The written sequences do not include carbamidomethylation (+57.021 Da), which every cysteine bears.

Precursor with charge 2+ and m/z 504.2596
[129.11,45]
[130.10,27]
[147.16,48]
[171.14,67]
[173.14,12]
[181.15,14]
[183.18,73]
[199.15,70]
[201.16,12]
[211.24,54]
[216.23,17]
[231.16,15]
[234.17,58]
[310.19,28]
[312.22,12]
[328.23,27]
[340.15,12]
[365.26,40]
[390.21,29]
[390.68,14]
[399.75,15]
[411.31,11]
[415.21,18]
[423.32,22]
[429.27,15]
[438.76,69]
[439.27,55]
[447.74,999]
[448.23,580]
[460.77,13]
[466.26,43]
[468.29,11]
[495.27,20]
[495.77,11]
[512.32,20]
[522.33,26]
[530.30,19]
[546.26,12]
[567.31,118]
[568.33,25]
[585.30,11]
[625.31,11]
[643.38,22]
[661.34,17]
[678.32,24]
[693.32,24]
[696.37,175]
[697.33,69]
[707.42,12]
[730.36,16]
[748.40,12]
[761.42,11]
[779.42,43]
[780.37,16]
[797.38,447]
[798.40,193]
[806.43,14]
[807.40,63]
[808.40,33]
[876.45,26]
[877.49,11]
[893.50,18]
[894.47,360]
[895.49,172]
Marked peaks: 129.11 y1-H2O | 147.16 y1 | 183.18 a2 | 211.24 b2 | 234.17 y2 | 365.26 y3 | 423.32 b4-H2O | 447.74 y8²⁺ | 466.26 y4 | 567.31 y5 | 568.33 y5 13C | 643.38 b6 | 678.32 y6-H2O | 696.37 y6 | 697.33 y6 13C | 779.42 y7-H2O | 797.38 y7 | 798.40 y7 13C | 876.45 y8-H2O | 894.47 y8 | 895.49 y8 13C
Rank 1: IPTETTMSK
Posterior probability: 0.99
Other contenders: n/a
Mods: none | Calculated monoisotopic mass: 1006.5005 Da | Intensity explained: 67% | Cleavages seen: 8 of 8 | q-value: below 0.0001 | Observed mass: 1006.505 Da

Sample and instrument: Sample source (organism): Nitrosopumilus maritimus SCM1. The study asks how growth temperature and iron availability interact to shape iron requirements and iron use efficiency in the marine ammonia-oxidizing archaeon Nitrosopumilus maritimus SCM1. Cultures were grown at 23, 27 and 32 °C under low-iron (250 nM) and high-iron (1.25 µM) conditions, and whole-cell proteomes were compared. The sample: strain: SCM1; material: whole cells; medium: trace metal clean medium with 1 mM ammonia. Proteolysis: trypsin. These spectra were measured on Orbitrap Fusion. Expect fragment mass errors of up to 0.5 m/z.